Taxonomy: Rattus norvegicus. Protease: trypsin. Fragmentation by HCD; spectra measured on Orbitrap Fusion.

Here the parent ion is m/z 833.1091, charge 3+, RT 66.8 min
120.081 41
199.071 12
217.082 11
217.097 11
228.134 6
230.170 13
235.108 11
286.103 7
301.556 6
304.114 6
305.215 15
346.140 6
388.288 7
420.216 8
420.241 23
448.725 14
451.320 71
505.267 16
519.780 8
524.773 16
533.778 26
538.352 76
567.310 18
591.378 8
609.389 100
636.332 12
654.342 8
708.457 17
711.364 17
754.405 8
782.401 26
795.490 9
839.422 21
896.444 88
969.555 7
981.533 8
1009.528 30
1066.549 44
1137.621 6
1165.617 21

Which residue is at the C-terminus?
Lysine, K.

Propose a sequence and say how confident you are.
(+304.21)-DFSGAGGIGVFSESSSVASK(+304.21), secure

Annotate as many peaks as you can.
120.081 [imm. F] | 199.071 [int SE-H2O] | 217.082 [int SE] | 217.097 [int FS-H2O] | 228.134 [int GGI] | 235.108 [int FS] | 286.103 [int SES-H2O] | 304.114 [int SES] | 305.215 [whole tag] | 420.241 [b1] | 451.320 [y1] | 538.352 [y2] | 567.310 [b2] | 591.378 [y3-H2O] | 609.389 [y3] | 636.332 [b3-H2O] | 654.342 [b3] | 708.457 [y4] | 711.364 [b4] | 754.405 [a5] | 782.401 [b5] | 795.490 [y5] | 839.422 [b6] | 896.444 [b7] | 969.555 [y7] | 981.533 [a8] | 1009.528 [b8] | 1066.549 [b9] | 1137.621 [a10] | 1165.617 [b10]

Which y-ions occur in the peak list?
y1, y2, y3, y4, y5 and y7.

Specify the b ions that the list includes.
b1, b2, b3, b4, b5, b6, b7, b8, b9 and b10.

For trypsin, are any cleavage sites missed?
None were missed.

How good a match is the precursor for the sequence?
Taking 833.1071 as the calculated m/z, the error equals +2.5 ppm.